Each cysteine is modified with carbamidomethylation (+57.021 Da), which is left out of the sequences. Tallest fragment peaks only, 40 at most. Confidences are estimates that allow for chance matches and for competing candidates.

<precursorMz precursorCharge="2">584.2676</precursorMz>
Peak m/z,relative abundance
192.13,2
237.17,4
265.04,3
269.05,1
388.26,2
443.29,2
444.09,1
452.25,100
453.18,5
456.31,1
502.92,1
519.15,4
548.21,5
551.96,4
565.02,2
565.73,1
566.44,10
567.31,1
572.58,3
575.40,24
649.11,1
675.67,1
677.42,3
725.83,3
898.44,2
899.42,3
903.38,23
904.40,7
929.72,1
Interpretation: YTPESAGDATR
Probability correct: 0.90
Matched intensity: 76%; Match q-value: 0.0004; Protein match: transketolase (KP509_07G039000, A0A8T2UDM8); Taxon: Ceratopteris richardii; Order taken from the database: Y1-T2, P3-E4, S5-A6, G7-R11
Peak annotations: [(237.17, "a2"), (265.04, "b2"), (452.25, "y9++"), (519.15, "y5"), (575.40, "parent-H2O++"), (677.42, "y7"), (903.38, "y9"), (904.40, "y9 iso1")]

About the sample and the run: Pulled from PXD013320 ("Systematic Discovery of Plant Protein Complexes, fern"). The sample was prepared from Ceratopteris richardii. Experimental condition: run type: fraction series; material: frond extract; extract: native extract, size exclusion chromatography. For digestion, trypsin was used. Acquired on Orbitrap Fusion. Fragment tolerance: 0.5 m/z.